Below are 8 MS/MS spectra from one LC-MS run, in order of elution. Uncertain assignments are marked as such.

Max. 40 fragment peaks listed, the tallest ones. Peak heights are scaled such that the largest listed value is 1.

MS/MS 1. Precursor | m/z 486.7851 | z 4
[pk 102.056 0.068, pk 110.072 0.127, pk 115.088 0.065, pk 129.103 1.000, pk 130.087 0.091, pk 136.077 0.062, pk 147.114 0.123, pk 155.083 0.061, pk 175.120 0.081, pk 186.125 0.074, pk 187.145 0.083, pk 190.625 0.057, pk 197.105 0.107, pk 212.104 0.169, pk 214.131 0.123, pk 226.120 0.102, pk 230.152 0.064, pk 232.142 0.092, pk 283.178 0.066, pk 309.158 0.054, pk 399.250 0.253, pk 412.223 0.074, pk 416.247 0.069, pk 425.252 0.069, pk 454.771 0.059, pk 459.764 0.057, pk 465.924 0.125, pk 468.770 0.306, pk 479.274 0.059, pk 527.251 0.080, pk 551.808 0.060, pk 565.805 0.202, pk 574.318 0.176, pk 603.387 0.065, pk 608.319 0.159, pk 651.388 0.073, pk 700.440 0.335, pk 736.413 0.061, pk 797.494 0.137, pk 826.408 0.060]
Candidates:
1. GRPPAEKLSPNPPNLTKK	0.99
PTMs: none
Chemical formula: C86H146N26O25
Organism: Homo sapiens
Matched peaks:
[pk 102.056 0.068 [imm(E)], pk 110.072 0.127 [none], pk 115.088 0.065 [none], pk 129.103 1.000 [y1-H2O], pk 130.087 0.091 [y1-NH3], pk 136.077 0.062 [none], pk 147.114 0.123 [y1], pk 155.083 0.061 [none], pk 175.120 0.081 [none], pk 186.125 0.074 [none], pk 187.145 0.083 [none], pk 190.625 0.057 [none], pk 197.105 0.107 [b2-NH3], pk 212.104 0.169 [PN internal], pk 214.131 0.123 [b2], pk 226.120 0.102 [none], pk 230.152 0.064 [TK internal], pk 232.142 0.092 [none], pk 283.178 0.066 [none], pk 309.158 0.054 [PNP internal], pk 399.250 0.253 [y7^2], pk 412.223 0.074 [LSPN internal], pk 416.247 0.069 [b8-H2O^2], pk 425.252 0.069 [b8^2], pk 454.771 0.059 [none], pk 459.764 0.057 [b9-H2O^2], pk 465.924 0.125 [none], pk 468.770 0.306 [b9^2], pk 479.274 0.059 [b5], pk 527.251 0.080 [none], pk 551.808 0.060 [none], pk 565.805 0.202 [b11-NH3^2], pk 574.318 0.176 [b11^2], pk 603.387 0.065 [y5], pk 608.319 0.159 [b6], pk 651.388 0.073 [PPNLTK internal], pk 700.440 0.335 [y6], pk 736.413 0.061 [b7], pk 797.494 0.137 [y7], pk 826.408 0.060 [none]]

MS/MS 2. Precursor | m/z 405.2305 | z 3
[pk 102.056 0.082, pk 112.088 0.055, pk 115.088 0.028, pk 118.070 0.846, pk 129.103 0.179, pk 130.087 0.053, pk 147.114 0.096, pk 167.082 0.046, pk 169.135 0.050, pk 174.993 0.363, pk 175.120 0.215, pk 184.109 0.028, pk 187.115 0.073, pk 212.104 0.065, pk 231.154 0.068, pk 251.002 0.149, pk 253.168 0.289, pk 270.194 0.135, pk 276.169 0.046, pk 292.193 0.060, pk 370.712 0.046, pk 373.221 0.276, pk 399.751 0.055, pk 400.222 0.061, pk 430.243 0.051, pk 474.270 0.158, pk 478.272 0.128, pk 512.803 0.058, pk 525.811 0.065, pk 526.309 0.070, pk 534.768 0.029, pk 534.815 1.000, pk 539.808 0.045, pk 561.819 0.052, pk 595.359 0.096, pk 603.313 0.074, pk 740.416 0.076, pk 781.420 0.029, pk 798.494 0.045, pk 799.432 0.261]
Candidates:
1. LSLTDPLVAER	0.45
Matched peaks:
[pk 102.056 0.082 [imm(E)], pk 112.088 0.055 [imm(R-NH3)], pk 115.088 0.028 [none], pk 118.070 0.846 [none], pk 129.103 0.179 [none], pk 130.087 0.053 [none], pk 147.114 0.096 [none], pk 167.082 0.046 [none], pk 169.135 0.050 [none], pk 174.993 0.363 [none], pk 175.120 0.215 [y1], pk 184.109 0.028 [none], pk 187.115 0.073 [none], pk 212.104 0.065 [none], pk 231.154 0.068 [none], pk 251.002 0.149 [none], pk 253.168 0.289 [none], pk 270.194 0.135 [none], pk 276.169 0.046 [none], pk 292.193 0.060 [none], pk 370.712 0.046 [none], pk 373.221 0.276 [none], pk 399.751 0.055 [none], pk 400.222 0.061 [y7^2], pk 430.243 0.051 [none], pk 474.270 0.158 [y4], pk 478.272 0.128 [none], pk 512.803 0.058 [none], pk 525.811 0.065 [none], pk 526.309 0.070 [none], pk 534.768 0.029 [none], pk 534.815 1.000 [none], pk 539.808 0.045 [none], pk 561.819 0.052 [none], pk 595.359 0.096 [none], pk 603.313 0.074 [none], pk 740.416 0.076 [b7], pk 781.420 0.029 [y7-H2O], pk 798.494 0.045 [none], pk 799.432 0.261 [y7]]

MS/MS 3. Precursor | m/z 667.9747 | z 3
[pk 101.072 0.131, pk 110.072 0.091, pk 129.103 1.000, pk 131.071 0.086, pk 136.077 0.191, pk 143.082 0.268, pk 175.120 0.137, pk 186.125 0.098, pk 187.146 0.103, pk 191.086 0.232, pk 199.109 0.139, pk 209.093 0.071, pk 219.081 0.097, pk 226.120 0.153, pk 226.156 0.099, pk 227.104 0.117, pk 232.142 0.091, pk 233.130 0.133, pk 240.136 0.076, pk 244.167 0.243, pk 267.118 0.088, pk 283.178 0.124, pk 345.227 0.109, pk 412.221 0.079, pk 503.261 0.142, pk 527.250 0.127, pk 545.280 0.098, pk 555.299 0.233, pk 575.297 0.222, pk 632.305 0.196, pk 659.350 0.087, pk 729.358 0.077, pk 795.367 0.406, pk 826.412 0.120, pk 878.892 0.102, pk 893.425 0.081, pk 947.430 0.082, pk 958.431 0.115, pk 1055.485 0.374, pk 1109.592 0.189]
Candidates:
1. SMTNQEKQPYYEEQAR	0.99
PTMs: none
Chemical formula: C84H128N24O31S
Organism: Homo sapiens
Matched peaks:
[pk 101.072 0.131 [imm(Q)], pk 110.072 0.091 [none], pk 129.103 1.000 [none], pk 131.071 0.086 [none], pk 136.077 0.191 [imm(Y)], pk 143.082 0.268 [none], pk 175.120 0.137 [y1], pk 186.125 0.098 [none], pk 187.146 0.103 [none], pk 191.086 0.232 [a2], pk 199.109 0.139 [none], pk 209.093 0.071 [none], pk 219.081 0.097 [b2], pk 226.120 0.153 [none], pk 226.156 0.099 [none], pk 227.104 0.117 [none], pk 232.142 0.091 [none], pk 233.130 0.133 [none], pk 240.136 0.076 [none], pk 244.167 0.243 [none], pk 267.118 0.088 [none], pk 283.178 0.124 [none], pk 345.227 0.109 [none], pk 412.221 0.079 [none], pk 503.261 0.142 [y4], pk 527.250 0.127 [none], pk 545.280 0.098 [none], pk 555.299 0.233 [none], pk 575.297 0.222 [none], pk 632.305 0.196 [y5], pk 659.350 0.087 [none], pk 729.358 0.077 [none], pk 795.367 0.406 [y6], pk 826.412 0.120 [none], pk 878.892 0.102 [none], pk 893.425 0.081 [none], pk 947.430 0.082 [b8], pk 958.431 0.115 [y7], pk 1055.485 0.374 [y8], pk 1109.592 0.189 [none]]

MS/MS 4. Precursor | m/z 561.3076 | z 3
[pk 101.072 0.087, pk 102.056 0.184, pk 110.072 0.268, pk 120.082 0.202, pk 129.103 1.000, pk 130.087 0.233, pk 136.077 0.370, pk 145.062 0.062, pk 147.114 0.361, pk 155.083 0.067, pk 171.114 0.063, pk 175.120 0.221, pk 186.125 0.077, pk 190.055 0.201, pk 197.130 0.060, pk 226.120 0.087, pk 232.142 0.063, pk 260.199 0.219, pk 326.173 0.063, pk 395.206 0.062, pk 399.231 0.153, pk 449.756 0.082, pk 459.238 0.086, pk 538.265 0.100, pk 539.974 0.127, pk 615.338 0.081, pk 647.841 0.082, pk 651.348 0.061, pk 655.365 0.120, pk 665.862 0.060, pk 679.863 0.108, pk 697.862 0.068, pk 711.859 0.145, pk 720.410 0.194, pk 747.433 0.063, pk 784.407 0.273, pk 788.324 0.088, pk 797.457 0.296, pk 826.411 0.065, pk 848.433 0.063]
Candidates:
1. EGTRSPRTAHEISLK	0.90
PTMs: none
Chemical formula: C70H120N24O24
Organism: Homo sapiens
Matched peaks:
[pk 101.072 0.087 [none], pk 102.056 0.184 [a1], pk 110.072 0.268 [imm(H)], pk 120.082 0.202 [none], pk 129.103 1.000 [y1-H2O], pk 130.087 0.233 [y1-NH3], pk 136.077 0.370 [none], pk 145.062 0.062 [none], pk 147.114 0.361 [y1], pk 155.083 0.067 [none], pk 171.114 0.063 [none], pk 175.120 0.221 [none], pk 186.125 0.077 [none], pk 190.055 0.201 [none], pk 197.130 0.060 [none], pk 226.120 0.087 [none], pk 232.142 0.063 [none], pk 260.199 0.219 [y2], pk 326.173 0.063 [none], pk 395.206 0.062 [none], pk 399.231 0.153 [y7^2], pk 449.756 0.082 [y8^2], pk 459.238 0.086 [none], pk 538.265 0.100 [none], pk 539.974 0.127 [none], pk 615.338 0.081 [none], pk 647.841 0.082 [none], pk 651.348 0.061 [none], pk 655.365 0.120 [none], pk 665.862 0.060 [none], pk 679.863 0.108 [none], pk 697.862 0.068 [none], pk 711.859 0.145 [b13^2], pk 720.410 0.194 [none], pk 747.433 0.063 [none], pk 784.407 0.273 [b7], pk 788.324 0.088 [none], pk 797.457 0.296 [y7], pk 826.411 0.065 [none], pk 848.433 0.063 [none]]

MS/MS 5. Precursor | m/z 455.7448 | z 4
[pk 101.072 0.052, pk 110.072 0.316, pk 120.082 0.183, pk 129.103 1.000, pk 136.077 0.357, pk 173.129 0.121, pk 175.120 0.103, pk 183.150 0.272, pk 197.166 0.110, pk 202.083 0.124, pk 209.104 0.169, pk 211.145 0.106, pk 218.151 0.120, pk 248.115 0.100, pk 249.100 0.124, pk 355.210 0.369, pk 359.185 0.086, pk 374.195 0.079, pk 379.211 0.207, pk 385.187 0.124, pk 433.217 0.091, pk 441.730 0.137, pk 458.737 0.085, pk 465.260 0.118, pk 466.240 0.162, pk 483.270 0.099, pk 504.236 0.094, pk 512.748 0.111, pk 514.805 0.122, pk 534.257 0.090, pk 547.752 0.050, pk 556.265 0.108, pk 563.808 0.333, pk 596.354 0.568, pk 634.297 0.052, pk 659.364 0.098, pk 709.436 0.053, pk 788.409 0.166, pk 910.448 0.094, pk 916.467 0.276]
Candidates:
1. (pyro)-QKHQEYLNSILQHAK	0.98
PTMs: cyclisation to pyroglutamate on the N-terminus
Chemical formula: C81H126N24O24
Matched peaks:
[pk 101.072 0.052 [imm(Q)], pk 110.072 0.316 [imm(H)], pk 120.082 0.183 [none], pk 129.103 1.000 [y1-H2O], pk 136.077 0.357 [imm(Y)], pk 173.129 0.121 [none], pk 175.120 0.103 [none], pk 183.150 0.272 [none], pk 197.166 0.110 [none], pk 202.083 0.124 [none], pk 209.104 0.169 [none], pk 211.145 0.106 [none], pk 218.151 0.120 [y2], pk 248.115 0.100 [none], pk 249.100 0.124 [none], pk 355.210 0.369 [y3], pk 359.185 0.086 [b3-H2O], pk 374.195 0.079 [none], pk 379.211 0.207 [LQH internal], pk 385.187 0.124 [none], pk 433.217 0.091 [none], pk 441.730 0.137 [none], pk 458.737 0.085 [none], pk 465.260 0.118 [y4-H2O], pk 466.240 0.162 [y4-NH3], pk 483.270 0.099 [y4], pk 504.236 0.094 [b8-NH3^2], pk 512.748 0.111 [b8^2], pk 514.805 0.122 [none], pk 534.257 0.090 [QEYL internal], pk 547.752 0.050 [b9-NH3^2], pk 556.265 0.108 [b9^2], pk 563.808 0.333 [none], pk 596.354 0.568 [y5], pk 634.297 0.052 [b5], pk 659.364 0.098 [none], pk 709.436 0.053 [y6], pk 788.409 0.166 [none], pk 910.448 0.094 [b7], pk 916.467 0.276 [none]]

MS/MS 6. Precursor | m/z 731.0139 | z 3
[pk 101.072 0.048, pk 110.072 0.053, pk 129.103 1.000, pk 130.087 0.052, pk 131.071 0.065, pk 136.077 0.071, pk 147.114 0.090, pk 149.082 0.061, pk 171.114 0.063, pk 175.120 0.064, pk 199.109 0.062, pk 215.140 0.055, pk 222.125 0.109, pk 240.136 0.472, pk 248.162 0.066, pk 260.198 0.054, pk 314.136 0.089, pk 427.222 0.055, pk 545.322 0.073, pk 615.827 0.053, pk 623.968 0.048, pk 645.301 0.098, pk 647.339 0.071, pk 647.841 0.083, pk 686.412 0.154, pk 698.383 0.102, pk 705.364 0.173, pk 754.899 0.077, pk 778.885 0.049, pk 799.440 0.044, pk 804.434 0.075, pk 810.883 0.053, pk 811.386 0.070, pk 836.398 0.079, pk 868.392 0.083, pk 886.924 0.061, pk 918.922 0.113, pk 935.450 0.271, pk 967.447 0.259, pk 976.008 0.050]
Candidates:
1. EKPTDM(ox)QNFGLRTDMYTK	0.50
2. EKPTDMQNFGLRTDM(ox)YTK	0.40
The doubt is over which residue is modified.
Organism: Homo sapiens
Matched peaks (top candidate):
[pk 101.072 0.048 [imm(Q)], pk 110.072 0.053 [none], pk 129.103 1.000 [y1-H2O], pk 130.087 0.052 [y1-NH3], pk 131.071 0.065 [none], pk 136.077 0.071 [imm(Y)], pk 147.114 0.090 [y1], pk 149.082 0.061 [none], pk 171.114 0.063 [none], pk 175.120 0.064 [none], pk 199.109 0.062 [none], pk 215.140 0.055 [none], pk 222.125 0.109 [none], pk 240.136 0.472 [b2-H2O], pk 248.162 0.066 [y2], pk 260.198 0.054 [none], pk 314.136 0.089 [PTD internal], pk 427.222 0.055 [none], pk 545.322 0.073 [none], pk 615.827 0.053 [none], pk 623.968 0.048 [none], pk 645.301 0.098 [y16^3], pk 647.339 0.071 [none], pk 647.841 0.083 [none], pk 686.412 0.154 [none], pk 698.383 0.102 [none], pk 705.364 0.173 [none], pk 754.899 0.077 [none], pk 778.885 0.049 [y13-CH4SO^2], pk 799.440 0.044 [none], pk 804.434 0.075 [none], pk 810.883 0.053 [y13^2], pk 811.386 0.070 [y13^2+i], pk 836.398 0.079 [y14-CH4SO^2], pk 868.392 0.083 [y14^2], pk 886.924 0.061 [y15-CH4SO^2], pk 918.922 0.113 [y15^2], pk 935.450 0.271 [y16-CH4SO^2], pk 967.447 0.259 [y16^2], pk 976.008 0.050 [none]]

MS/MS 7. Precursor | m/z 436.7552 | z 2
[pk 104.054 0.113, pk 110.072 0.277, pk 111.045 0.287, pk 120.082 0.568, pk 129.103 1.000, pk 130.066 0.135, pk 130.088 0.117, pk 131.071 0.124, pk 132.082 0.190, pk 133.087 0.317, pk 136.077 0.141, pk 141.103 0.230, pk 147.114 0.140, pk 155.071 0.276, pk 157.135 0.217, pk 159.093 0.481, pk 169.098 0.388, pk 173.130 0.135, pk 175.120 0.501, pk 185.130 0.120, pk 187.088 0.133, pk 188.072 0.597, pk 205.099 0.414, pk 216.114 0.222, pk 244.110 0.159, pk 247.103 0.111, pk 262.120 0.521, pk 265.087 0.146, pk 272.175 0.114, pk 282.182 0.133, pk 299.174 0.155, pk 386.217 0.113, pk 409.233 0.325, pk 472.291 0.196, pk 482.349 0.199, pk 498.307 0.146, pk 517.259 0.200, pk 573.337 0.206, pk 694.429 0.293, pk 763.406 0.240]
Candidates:
1. AKANLIGW	0.90
PTMs: none
Chemical formula: C41H65N11O10
Organism: Homo sapiens
Matched peaks:
[pk 104.054 0.113 [none], pk 110.072 0.277 [none], pk 111.045 0.287 [none], pk 120.082 0.568 [none], pk 129.103 1.000 [none], pk 130.066 0.135 [none], pk 130.088 0.117 [none], pk 131.071 0.124 [none], pk 132.082 0.190 [none], pk 133.087 0.317 [none], pk 136.077 0.141 [none], pk 141.103 0.230 [none], pk 147.114 0.140 [none], pk 155.071 0.276 [none], pk 157.135 0.217 [none], pk 159.093 0.481 [imm(W)], pk 169.098 0.388 [none], pk 173.130 0.135 [none], pk 175.120 0.501 [none], pk 185.130 0.120 [none], pk 187.088 0.133 [y1-H2O], pk 188.072 0.597 [none], pk 205.099 0.414 [y1], pk 216.114 0.222 [none], pk 244.110 0.159 [y2-H2O], pk 247.103 0.111 [none], pk 262.120 0.521 [y2], pk 265.087 0.146 [none], pk 272.175 0.114 [none], pk 282.182 0.133 [none], pk 299.174 0.155 [none], pk 386.217 0.113 [none], pk 409.233 0.325 [none], pk 472.291 0.196 [none], pk 482.349 0.199 [none], pk 498.307 0.146 [b5], pk 517.259 0.200 [none], pk 573.337 0.206 [none], pk 694.429 0.293 [none], pk 763.406 0.240 [none]]

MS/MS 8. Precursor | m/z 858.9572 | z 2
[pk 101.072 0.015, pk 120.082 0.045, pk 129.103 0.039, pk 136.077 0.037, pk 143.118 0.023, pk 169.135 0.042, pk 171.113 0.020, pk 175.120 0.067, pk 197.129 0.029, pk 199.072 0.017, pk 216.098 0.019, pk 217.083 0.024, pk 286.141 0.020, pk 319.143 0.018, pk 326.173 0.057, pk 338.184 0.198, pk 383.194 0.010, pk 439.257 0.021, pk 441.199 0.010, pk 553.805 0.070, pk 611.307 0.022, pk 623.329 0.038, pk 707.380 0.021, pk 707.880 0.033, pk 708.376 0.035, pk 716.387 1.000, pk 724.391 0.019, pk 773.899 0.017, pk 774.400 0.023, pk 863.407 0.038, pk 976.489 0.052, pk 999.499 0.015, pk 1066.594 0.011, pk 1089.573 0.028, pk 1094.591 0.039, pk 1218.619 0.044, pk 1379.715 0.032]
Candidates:
1. GLDPVEILQEREYR	0.99
PTMs: none
Chemical formula: C75H121N21O25
Matched peaks:
[pk 101.072 0.015 [imm(Q)], pk 120.082 0.045 [none], pk 129.103 0.039 [none], pk 136.077 0.037 [imm(Y)], pk 143.118 0.023 [a2], pk 169.135 0.042 [PV-CO internal], pk 171.113 0.020 [b2], pk 175.120 0.067 [y1], pk 197.129 0.029 [PV internal], pk 199.072 0.017 [none], pk 216.098 0.019 [none], pk 217.083 0.024 [none], pk 286.141 0.020 [b3], pk 319.143 0.018 [none], pk 326.173 0.057 [LDP internal], pk 338.184 0.198 [y2], pk 383.194 0.010 [b4], pk 439.257 0.021 [PVEI internal], pk 441.199 0.010 [DPVE internal], pk 553.805 0.070 [y8^2], pk 611.307 0.022 [b6], pk 623.329 0.038 [y4], pk 707.380 0.021 [y11-H2O^2], pk 707.880 0.033 [y11-NH3^2], pk 708.376 0.035 [y11-NH3^2+i], pk 716.387 1.000 [y11^2], pk 724.391 0.019 [b7], pk 773.899 0.017 [y12^2], pk 774.400 0.023 [y12^2+i], pk 863.407 0.038 [y6-NH3], pk 976.489 0.052 [y7-NH3], pk 999.499 0.015 [none], pk 1066.594 0.011 [none], pk 1089.573 0.028 [y8-NH3], pk 1094.591 0.039 [none], pk 1218.619 0.044 [y9-NH3], pk 1379.715 0.032 [b12]]

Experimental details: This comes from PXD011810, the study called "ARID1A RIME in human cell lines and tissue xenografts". Origin (species): Homo sapiens. DSG and formaldehyde double crosslinking, chromatin isolation, antibody immunoprecipitation with Protein A Dynabeads, on-bead trypsin digestion, C18 cleanup; non-quantitative runs on Q Exactive HF with data-dependent top-10 HCD MS2. The sample: treatment: BRG1 immunoprecipitation; extract: chromatin-bound proteins (RIME); method: Q Exactive HF, data-dependent MS2, label-free. The protease used was trypsin. Precursors were fragmented using HCD.